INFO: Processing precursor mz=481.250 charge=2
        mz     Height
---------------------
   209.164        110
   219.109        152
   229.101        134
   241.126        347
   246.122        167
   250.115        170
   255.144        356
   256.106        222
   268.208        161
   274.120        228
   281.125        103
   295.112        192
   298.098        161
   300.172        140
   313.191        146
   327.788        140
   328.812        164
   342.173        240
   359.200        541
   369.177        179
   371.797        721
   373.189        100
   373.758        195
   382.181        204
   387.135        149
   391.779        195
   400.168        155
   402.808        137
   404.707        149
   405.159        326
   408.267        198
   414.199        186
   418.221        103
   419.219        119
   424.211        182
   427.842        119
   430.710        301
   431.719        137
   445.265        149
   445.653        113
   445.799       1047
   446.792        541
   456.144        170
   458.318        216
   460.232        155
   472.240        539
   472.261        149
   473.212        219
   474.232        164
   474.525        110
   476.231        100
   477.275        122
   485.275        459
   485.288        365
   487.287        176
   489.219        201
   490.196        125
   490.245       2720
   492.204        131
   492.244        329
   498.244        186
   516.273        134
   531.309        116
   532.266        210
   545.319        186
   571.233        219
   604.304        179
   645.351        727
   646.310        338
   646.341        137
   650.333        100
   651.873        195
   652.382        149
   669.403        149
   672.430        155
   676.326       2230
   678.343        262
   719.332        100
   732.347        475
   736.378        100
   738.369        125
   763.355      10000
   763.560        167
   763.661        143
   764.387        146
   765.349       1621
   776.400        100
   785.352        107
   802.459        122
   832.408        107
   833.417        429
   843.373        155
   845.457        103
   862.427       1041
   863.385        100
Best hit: VVSWMSPR
Estimated confidence: 0.99
Mods: none | Formula: C43H68N12O11S | Monoisotopic mass: 960.4851 Da | Explained intensity: 52% | Protein match: Poly(A) polymerase/tRNA-nucleotidyltransferase (CCNA_00413, A0A0H3C6S6) | Position in protein: 307-314 | Residues whose order the peaks leave open: S6-R8
Peaks accounted for:
359.200  y3
490.245  y4
676.326  y5
763.355  y6
382.181  y6^2+
862.427  y7
431.719  y7^2+
472.261  b4
255.144  y2-NH3
342.173  y3-NH3
473.212  y4-NH3
472.240  precursor-H2O^2+
256.106  internal SW-H2O
274.120  internal SW
373.189  internal VSW
405.159  internal SWM

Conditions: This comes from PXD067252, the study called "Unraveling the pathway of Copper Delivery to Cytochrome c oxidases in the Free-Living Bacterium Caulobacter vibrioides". The sample comes from Caulobacter vibrioides NA1000. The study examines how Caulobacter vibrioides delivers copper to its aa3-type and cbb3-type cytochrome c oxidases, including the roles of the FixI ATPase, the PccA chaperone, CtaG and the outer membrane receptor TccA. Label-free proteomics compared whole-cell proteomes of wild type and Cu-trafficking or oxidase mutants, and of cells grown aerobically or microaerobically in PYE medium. Sample details: strain: NA1000; material: whole cells. Peptides were generated by digestion with trypsin. MS/MS acquired on timsTOF Pro.